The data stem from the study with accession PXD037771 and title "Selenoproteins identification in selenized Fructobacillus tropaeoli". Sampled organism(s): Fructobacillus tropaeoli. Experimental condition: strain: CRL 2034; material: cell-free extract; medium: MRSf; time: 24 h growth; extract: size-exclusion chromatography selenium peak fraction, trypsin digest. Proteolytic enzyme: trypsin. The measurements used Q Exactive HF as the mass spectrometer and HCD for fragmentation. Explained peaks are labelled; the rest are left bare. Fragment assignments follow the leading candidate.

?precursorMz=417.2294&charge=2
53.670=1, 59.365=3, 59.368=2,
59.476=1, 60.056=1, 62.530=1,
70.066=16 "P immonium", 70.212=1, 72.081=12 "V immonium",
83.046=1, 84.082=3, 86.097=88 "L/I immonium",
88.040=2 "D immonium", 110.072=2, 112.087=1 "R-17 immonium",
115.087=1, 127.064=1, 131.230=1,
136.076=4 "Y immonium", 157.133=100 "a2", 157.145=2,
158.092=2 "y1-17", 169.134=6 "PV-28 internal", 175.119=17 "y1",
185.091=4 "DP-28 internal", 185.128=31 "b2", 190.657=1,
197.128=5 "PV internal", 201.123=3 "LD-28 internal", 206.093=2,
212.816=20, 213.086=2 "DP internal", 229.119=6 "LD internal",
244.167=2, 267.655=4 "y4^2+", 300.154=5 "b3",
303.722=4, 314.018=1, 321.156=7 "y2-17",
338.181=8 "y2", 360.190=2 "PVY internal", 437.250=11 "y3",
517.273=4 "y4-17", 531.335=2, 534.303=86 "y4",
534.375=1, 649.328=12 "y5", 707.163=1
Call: ALDPVYR
Reliability: 98%
PTMs: none; Calculated mass: 832.4443 Da; Mass error: -0.1 ppm; Intensity explained: 88%; Backbone bonds with an ion: 5 of 6; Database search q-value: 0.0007; Protein: Aspartate-semialdehyde dehydrogenase (asd, A0A3F3GXW5); Location: 140-146; Protein's organism: Fructobacillus tropaeoli; Measured neutral mass: 832.444 Da; Termini: one end was not made by the enzyme; Order not shown by the fragments: A1-L2